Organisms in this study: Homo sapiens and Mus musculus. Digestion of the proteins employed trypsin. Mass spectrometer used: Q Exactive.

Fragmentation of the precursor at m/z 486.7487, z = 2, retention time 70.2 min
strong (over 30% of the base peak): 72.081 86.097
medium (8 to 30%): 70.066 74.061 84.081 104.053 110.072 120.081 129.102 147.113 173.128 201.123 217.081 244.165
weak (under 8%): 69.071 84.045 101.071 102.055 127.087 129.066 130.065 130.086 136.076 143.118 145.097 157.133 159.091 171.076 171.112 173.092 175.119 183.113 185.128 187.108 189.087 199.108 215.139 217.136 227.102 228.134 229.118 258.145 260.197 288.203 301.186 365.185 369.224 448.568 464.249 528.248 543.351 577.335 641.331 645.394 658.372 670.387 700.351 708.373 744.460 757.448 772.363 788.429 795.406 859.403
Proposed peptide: ISMLYM(ox)AK
Conf.: almost certain
Formula: C43H73N9O12S2 | Calculated monoisotopic mass: 971.4820 Da | Cleavages seen: 6 of 7 | Residues whose order the peaks leave open: M6-A7
Fragment assignments: immonium K-NH3 (84.081); immonium L/I (86.097); immonium M (104.053); y1-H2O (129.102); y1-NH3 (130.086); immonium Y (136.076); y1 (147.113); a2 (173.128); b2-H2O (183.113); b2 (201.123); y3-CH4SO (301.186); y3 (365.185); y4-CH4SO (464.249); y4 (528.248); y5-CH4SO (577.335); y5 (641.331); y6-CH4SO (708.373); y7-CH4SO (795.406); y7 (859.403)